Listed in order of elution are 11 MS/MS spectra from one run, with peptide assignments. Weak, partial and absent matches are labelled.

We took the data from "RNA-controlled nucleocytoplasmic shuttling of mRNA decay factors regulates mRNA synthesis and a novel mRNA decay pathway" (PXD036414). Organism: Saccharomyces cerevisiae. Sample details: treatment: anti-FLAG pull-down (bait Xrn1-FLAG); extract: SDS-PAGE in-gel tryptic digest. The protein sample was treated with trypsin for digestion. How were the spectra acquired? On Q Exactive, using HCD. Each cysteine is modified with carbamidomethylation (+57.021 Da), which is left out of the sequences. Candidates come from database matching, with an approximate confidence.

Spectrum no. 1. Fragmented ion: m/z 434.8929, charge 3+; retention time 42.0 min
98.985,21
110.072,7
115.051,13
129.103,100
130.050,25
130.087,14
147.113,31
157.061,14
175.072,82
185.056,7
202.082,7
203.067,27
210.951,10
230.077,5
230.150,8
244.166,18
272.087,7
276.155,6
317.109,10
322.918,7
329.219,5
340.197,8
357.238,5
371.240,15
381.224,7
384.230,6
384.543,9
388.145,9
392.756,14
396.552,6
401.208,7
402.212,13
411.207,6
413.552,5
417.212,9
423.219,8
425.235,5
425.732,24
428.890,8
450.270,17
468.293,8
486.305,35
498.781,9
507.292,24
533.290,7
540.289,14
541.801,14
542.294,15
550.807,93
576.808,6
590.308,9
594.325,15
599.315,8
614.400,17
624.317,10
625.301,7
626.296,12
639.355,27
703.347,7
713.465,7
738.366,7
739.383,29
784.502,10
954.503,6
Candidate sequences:
  DSSNDAVKPNKK - confident
Formula: C53H91N17O21
Matched intensity: 62%
Backbone bonds with an ion: 9 of 11
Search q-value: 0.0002
Observed mass: 1301.657 Da
Peaks accounted for:
* 129.103 = y1-H2O
* 130.087 = y1-NH3
* 147.113 = y1
* 175.072 = a2
* 185.056 = b2-H2O
* 202.082 = int(SN)
* 203.067 = b2
* 230.077 = int(ND)
* 272.087 = b3-H2O
* 317.109 = int(SND)
* 340.197 = int(KPN)
* 357.238 = y6++
* 371.240 = y3-H2O
* 388.145 = int(SNDA)
* 392.756 = y7++
* 396.552 = y11+++
* 428.890 = precursor-H2O+++
* 450.270 = y8++
* 468.293 = y4-H2O
* 486.305 = y4
* 498.781 = y9-NH3++
* 507.292 = y9++
* 541.801 = y10-H2O++
* 542.294 = y10-NH3++
* 550.807 = y10++
* 594.325 = y11++
* 614.400 = y5
* 713.465 = y6
* 784.502 = y7

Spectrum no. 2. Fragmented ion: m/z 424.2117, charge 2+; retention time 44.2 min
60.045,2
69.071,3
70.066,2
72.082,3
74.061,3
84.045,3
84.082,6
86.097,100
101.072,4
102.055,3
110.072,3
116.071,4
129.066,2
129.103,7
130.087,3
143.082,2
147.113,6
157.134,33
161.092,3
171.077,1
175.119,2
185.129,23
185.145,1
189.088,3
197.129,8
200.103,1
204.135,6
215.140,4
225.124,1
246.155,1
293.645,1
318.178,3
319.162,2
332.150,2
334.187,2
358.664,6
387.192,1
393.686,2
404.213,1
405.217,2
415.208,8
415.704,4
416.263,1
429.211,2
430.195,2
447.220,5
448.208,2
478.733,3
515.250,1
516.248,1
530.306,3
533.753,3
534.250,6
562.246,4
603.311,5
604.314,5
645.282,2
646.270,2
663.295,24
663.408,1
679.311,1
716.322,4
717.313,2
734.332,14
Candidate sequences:
  IATDENGK - confident
Formula: C34H58N10O15
Matched intensity: 73%
Backbone bonds with an ion: 7 of 7
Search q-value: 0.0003
Observed mass: 846.409 Da
Peaks accounted for:
* 74.061 = Imm-T
* 84.045 = Imm-E-H2O
* 84.082 = Imm-K-NH3
* 86.097 = Imm-L/I
* 102.055 = Imm-E
* 129.103 = y1-H2O
* 130.087 = y1-NH3
* 147.113 = y1
* 157.134 = a2
* 185.129 = b2
* 204.135 = y2
* 318.178 = y3
* 332.150 = y6++
* 358.664 = y7-H2O++
* 415.208 = precursor-H2O++
* 429.211 = y4-H2O
* 430.195 = y4-NH3
* 447.220 = y4
* 562.246 = y5
* 645.282 = y6-H2O
* 646.270 = y6-NH3
* 663.295 = y6
* 716.322 = y7-H2O
* 734.332 = y7

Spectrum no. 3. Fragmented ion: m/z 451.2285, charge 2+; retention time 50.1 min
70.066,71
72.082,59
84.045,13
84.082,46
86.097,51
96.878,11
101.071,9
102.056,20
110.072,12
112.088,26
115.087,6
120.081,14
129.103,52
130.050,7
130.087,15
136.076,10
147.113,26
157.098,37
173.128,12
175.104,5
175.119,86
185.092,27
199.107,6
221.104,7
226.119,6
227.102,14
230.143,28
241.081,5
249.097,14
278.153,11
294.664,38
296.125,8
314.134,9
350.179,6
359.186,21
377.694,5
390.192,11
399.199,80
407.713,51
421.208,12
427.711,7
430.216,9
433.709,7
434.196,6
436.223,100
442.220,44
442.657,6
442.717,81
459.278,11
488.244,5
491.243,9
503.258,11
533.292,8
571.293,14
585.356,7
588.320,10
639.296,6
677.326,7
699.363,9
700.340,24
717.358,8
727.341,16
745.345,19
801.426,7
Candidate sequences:
  SPEERQR - probable
Formula: C35H60N14O14
Matched intensity: 53%
Backbone bonds with an ion: 5 of 6
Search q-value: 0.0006
Observed mass: 900.442 Da
Peaks accounted for:
* 70.066 = Imm-P
* 84.045 = Imm-E-H2O
* 101.071 = Imm-Q
* 102.056 = Imm-E
* 112.088 = Imm-R-NH3
* 157.098 = a2
* 175.119 = y1
* 185.092 = b2
* 199.107 = int(PE-CO)
* 227.102 = int(PE)
* 294.664 = y4++
* 296.125 = b3-H2O
* 314.134 = b3
* 350.179 = y5-H2O++
* 359.186 = y5++
* 399.199 = y6-NH3++
* 407.713 = y6++
* 442.220 = precursor-H2O++
* 442.717 = precursor-NH3++
* 459.278 = y3
* 571.293 = y4-NH3
* 588.320 = y4
* 700.340 = y5-NH3
* 717.358 = y5
* 727.341 = b6

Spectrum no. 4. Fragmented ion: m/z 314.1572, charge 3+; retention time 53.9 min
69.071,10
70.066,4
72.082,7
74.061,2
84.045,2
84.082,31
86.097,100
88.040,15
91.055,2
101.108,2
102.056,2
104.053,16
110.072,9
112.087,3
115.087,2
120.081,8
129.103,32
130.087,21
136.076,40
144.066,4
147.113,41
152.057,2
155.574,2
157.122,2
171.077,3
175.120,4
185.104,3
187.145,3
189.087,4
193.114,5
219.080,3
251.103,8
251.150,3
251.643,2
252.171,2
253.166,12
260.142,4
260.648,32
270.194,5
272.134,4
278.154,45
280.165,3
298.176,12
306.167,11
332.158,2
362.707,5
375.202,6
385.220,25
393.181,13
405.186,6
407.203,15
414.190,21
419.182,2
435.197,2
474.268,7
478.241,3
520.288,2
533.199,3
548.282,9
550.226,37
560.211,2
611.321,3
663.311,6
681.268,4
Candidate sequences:
  IRDYDMK - confident
Formula: C40H65N11O13S
Matched intensity: 71%
Backbone bonds with an ion: 6 of 6
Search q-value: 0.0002
Observed mass: 939.450 Da
Peaks accounted for:
* 74.061 = y1++
* 84.082 = Imm-K-NH3
* 86.097 = Imm-L/I
* 88.040 = Imm-D
* 101.108 = Imm-K
* 104.053 = Imm-M
* 112.087 = Imm-R-NH3
* 129.103 = y1-H2O
* 130.087 = y1-NH3
* 136.076 = Imm-Y
* 147.113 = y1
* 193.114 = b3++
* 253.166 = b2-NH3
* 260.142 = y2-H2O
* 270.194 = b2
* 272.134 = int(RD)
* 278.154 = y2
* 332.158 = b5++
* 385.220 = b3
* 393.181 = y3
* 405.186 = y6-H2O++
* 414.190 = y6++
* 435.197 = int(RDY)
* 520.288 = a4
* 548.282 = b4
* 550.226 = int(RDYD)
* 663.311 = b5

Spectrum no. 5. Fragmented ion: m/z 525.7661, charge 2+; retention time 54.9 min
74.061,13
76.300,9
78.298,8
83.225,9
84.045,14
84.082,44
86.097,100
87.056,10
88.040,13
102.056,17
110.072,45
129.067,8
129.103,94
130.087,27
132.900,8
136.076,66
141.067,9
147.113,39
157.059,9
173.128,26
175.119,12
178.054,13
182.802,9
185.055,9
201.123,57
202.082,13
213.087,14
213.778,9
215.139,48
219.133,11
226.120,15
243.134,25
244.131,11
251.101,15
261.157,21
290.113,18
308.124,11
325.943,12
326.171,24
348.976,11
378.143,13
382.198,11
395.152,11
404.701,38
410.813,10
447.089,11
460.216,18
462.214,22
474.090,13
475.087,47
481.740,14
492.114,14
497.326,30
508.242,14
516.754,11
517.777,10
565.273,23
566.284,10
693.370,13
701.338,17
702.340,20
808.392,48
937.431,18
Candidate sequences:
  LEDKNFER - probable
Formula: C45H71N13O16
Matched intensity: 33%
Backbone bonds with an ion: 5 of 7
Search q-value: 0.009
Observed mass: 1049.518 Da
Peaks accounted for:
* 84.045 = Imm-E-H2O
* 84.082 = Imm-K-NH3
* 86.097 = Imm-L/I
* 87.056 = Imm-N
* 88.040 = Imm-D
* 102.056 = Imm-E
* 175.119 = y1
* 215.139 = a2
* 243.134 = b2
* 404.701 = y6++
* 460.216 = y7-H2O++
* 516.754 = precursor-H2O++
* 565.273 = y4
* 693.370 = y5
* 808.392 = y6
* 937.431 = y7

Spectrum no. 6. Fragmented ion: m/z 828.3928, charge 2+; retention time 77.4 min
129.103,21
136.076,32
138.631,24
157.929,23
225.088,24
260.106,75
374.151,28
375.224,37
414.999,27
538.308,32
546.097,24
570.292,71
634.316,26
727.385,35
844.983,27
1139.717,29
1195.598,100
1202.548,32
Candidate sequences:
  VCNSPGLVGSDPYYK - probable
Formula: C73H110N18O24S
Matched intensity: 49%
Backbone bonds with an ion: 4 of 14
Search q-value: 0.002
Observed mass: 1654.771 Da
Peaks accounted for:
* 129.103 = y1-H2O
* 136.076 = Imm-Y
* 260.106 = b2
* 374.151 = b3
* 570.292 = y4
* 1195.598 = y11

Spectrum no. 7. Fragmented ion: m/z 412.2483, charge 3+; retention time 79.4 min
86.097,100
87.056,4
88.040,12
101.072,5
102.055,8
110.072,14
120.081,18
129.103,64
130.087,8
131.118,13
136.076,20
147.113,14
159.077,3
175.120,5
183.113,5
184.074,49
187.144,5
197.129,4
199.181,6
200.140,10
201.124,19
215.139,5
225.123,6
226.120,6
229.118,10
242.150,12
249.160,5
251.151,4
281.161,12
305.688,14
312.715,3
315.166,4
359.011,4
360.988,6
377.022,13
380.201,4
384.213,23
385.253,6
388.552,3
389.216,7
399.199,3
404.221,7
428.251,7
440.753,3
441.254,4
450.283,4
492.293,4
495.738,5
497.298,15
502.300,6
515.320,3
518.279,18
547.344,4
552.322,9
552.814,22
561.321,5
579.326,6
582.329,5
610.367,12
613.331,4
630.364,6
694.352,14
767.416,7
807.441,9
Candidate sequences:
  LQLLHQLAGNK - confident
Formula: C55H95N17O15
Matched intensity: 46%
Backbone bonds with an ion: 8 of 10
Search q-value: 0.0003
Observed mass: 1233.723 Da
Peaks accounted for:
* 86.097 = Imm-L/I
* 87.056 = Imm-N
* 101.072 = Imm-Q
* 110.072 = Imm-H
* 129.103 = y1-H2O
* 130.087 = y1-NH3
* 147.113 = y1
* 225.123 = b2-NH3
* 242.150 = b2
* 384.213 = y7++
* 389.216 = y4
* 440.753 = y8++
* 450.283 = b8-H2O++
* 492.293 = int(QLLH)
* 497.298 = y9++
* 502.300 = y5
* 552.814 = y10-NH3++
* 561.321 = y10++
* 613.331 = y6-NH3
* 630.364 = y6
* 767.416 = y7
Probably mixed in: AKDILDEFRK (3+), giving b2 200.140, b3 315.166, b4 428.251, y4 579.326, y5 694.352, y6 807.441

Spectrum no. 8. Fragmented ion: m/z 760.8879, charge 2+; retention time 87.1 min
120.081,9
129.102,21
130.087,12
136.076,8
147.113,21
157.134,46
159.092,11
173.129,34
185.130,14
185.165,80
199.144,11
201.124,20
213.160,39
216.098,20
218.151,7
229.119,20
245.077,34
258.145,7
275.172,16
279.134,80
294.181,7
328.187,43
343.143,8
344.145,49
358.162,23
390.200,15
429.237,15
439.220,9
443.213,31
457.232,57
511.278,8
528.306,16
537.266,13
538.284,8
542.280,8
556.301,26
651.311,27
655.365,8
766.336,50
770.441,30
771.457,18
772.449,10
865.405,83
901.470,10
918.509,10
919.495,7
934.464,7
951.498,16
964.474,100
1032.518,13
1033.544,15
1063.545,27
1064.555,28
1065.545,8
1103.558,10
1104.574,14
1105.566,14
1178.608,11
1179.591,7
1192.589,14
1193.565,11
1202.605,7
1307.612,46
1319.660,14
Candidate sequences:
  NPMNLNTNSLQFK - likely
Observed mass: 1519.761 Da
Peaks accounted for:
* 120.081 = Imm-F
* 129.102 = y1-H2O
* 130.087 = y1-NH3
* 147.113 = y1
* 294.181 = y2
* 343.143 = b3
* 934.464 = y8-NH3
* 951.498 = y8
* 1064.555 = y9
* 1178.608 = y10

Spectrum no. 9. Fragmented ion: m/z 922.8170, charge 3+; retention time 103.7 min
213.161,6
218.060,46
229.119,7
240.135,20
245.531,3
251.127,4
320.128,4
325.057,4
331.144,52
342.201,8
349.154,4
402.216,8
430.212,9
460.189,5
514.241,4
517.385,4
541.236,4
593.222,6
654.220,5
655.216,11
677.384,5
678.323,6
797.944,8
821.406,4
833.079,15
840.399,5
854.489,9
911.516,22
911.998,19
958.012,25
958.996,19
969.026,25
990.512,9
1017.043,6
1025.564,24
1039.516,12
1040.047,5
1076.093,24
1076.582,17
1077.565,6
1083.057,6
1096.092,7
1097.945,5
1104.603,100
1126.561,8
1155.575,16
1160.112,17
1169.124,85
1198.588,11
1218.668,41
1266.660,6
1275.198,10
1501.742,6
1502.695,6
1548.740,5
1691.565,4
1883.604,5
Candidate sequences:
  GCLVEGTLDNLQLCTVQLVRPQPR - probable
Formula: C117H200N36O37S2
Matched intensity: 64%
Backbone bonds with an ion: 11 of 23
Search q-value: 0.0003
Observed mass: 2765.429 Da
Peaks accounted for:
* 213.161 = int(LV)
* 218.060 = b2
* 229.119 = int(VE)
* 331.144 = b3
* 342.201 = int(LVE)
* 402.216 = a4
* 430.212 = b4
* 677.384 = y11++
* 797.944 = y13++
* 854.489 = y14++
* 911.516 = y15++
* 969.026 = y16++
* 1017.043 = y17-NH3++
* 1025.564 = y17++
* 1076.093 = y18++
* 1096.092 = y19-NH3++
* 1104.603 = y19++
* 1160.112 = y20-H2O++
* 1169.124 = y20++
* 1218.668 = y21++
* 1275.198 = y22++

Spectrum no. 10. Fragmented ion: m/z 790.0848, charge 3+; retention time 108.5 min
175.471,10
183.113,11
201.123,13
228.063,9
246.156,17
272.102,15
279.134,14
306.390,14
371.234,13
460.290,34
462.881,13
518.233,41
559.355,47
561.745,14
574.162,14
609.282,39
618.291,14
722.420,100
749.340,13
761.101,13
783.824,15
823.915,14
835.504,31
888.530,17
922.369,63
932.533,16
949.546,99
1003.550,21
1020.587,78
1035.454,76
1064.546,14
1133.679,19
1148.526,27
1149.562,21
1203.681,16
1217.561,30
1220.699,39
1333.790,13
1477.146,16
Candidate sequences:
  YNSHDAYALISLANLYVTIAR - confident
Formula: C108H166N28O32
Matched intensity: 79%
Backbone bonds with an ion: 11 of 20
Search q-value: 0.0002
Observed mass: 2367.233 Da
Peaks accounted for:
* 183.113 = int(IS-H2O)
* 201.123 = int(IS)
* 246.156 = y2
* 460.290 = y4
* 518.233 = b9++
* 559.355 = y5
* 609.282 = b11-H2O++
* 618.291 = b11++
* 722.420 = y6
* 823.915 = b15++
* 835.504 = y7
* 922.369 = b8
* 932.533 = y8-NH3
* 949.546 = y8
* 1003.550 = y9-NH3
* 1020.587 = y9
* 1035.454 = b9
* 1133.679 = y10
* 1148.526 = b10
* 1203.681 = y11-NH3
* 1217.561 = b11-H2O
* 1220.699 = y11
* 1333.790 = y12

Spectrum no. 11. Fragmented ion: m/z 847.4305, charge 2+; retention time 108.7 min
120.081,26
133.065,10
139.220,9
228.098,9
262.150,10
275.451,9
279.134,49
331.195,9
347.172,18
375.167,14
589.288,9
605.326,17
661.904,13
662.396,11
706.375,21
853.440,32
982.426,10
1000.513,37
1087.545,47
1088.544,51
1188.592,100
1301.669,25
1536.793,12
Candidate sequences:
  ASSFLTSFFTTLESR - confident
Formula: C77H116N18O25
Matched intensity: 71%
Backbone bonds with an ion: 8 of 14
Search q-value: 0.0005
Observed mass: 1692.846 Da
Peaks accounted for:
* 120.081 = Imm-F
* 228.098 = b3-H2O
* 262.150 = y2
* 375.167 = b4-H2O
* 605.326 = y5
* 706.375 = y6
* 853.440 = y7
* 1000.513 = y8
* 1087.545 = y9
* 1088.544 = y9 iso1
* 1188.592 = y10
* 1301.669 = y11